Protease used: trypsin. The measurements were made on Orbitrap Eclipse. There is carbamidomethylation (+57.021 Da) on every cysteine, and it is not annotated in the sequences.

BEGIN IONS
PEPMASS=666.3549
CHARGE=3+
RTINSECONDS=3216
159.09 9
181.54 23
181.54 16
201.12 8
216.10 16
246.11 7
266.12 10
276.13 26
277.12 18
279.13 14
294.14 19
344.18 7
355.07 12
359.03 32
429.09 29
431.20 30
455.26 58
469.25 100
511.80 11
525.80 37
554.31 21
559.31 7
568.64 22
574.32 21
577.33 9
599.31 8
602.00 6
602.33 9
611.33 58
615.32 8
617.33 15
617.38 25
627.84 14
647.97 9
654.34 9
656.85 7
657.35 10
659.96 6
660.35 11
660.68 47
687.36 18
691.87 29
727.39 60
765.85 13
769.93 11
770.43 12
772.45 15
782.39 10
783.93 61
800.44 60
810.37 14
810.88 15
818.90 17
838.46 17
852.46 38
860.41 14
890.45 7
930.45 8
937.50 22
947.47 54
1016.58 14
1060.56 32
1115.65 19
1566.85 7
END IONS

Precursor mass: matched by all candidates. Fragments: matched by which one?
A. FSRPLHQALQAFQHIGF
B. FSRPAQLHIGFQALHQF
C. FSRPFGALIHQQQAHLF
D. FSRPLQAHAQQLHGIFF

Pick B, FSRPAQLHIGFQALHQF. Totals of matched b and y ions: 5 for A, 20 for B, 3 for C and 5 for D.

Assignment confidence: 0.99
Interpreted peaks:
  266.12 int(HQ)
  276.13 y2-H2O
  277.12 y2-NH3
  294.14 y2
  344.18 b6^2
  431.20 y3
  469.25 b8^2
  525.80 b9^2
  554.31 b10^2
  599.31 y10^2
  615.32 y5
  617.33 y16^3
  627.84 b11^2
  660.35 p-H2O^3
  660.68 p-NH3^3
  687.36 b6
  691.87 b12^2
  727.39 b13^2
  772.45 a7
  783.93 b14^2
  800.44 b7
  852.46 b15^2
  890.45 y7
  930.45 y8-NH3
  937.50 b8
  947.47 y8
  1060.56 y9
  1566.85 b14